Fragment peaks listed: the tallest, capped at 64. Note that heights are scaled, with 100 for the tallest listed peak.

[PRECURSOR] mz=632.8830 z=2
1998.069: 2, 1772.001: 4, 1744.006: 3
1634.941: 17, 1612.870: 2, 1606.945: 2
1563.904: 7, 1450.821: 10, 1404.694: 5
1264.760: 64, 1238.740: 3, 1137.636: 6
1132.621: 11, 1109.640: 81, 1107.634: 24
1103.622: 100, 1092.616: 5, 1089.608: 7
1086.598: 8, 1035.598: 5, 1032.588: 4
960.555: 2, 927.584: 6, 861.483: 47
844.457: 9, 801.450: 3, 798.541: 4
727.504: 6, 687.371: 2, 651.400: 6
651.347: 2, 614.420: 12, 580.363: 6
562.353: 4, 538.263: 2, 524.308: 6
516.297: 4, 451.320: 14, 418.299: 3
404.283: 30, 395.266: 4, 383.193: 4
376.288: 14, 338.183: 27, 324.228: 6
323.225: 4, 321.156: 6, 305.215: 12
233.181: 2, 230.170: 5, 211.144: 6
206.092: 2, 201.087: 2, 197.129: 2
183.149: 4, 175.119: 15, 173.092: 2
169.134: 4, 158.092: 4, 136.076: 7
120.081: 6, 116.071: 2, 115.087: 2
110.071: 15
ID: [+304.2071]-VPLLAEYR [firm]
Calculated mass: 1263.7512 Da
Matched intensity: 41%
Cleavages seen: 6 of 7
Source protein: Coiled-coil domain-containing protein 22 (Ccdc22, P86182)
Position in protein: 426-433
Neutral mass: 1263.751 Da
Stretches of unproven order: P2-L3
Ion assignments: 1264.760 parent, 861.483 y7, 404.283 b1, 338.183 y2, 175.119 y1, 376.288 a1, 305.215 whole tag, 614.420 b3, 844.457 y7-NH3, 136.076 imm(Y), 324.228 int(PLL), 727.504 b4, 524.308 int(PLLAE), 927.584 b6, 321.156 y2-NH3, 158.092 y1-NH3, 798.541 b5, 395.266 int(PLLA), 538.263 y4, 651.347 y5, 687.371 int(PLLAEY)

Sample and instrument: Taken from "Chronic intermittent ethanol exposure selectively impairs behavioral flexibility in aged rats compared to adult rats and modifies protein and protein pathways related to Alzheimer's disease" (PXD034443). This sample is of Rattus norvegicus origin. Sample details: material: hippocampus; time: young adult (8 weeks old at start); tmt mix: ethanol gavage and water gavage rats; fraction: 11. Digested with trypsin. The mass spectrometer was Q Exactive HF.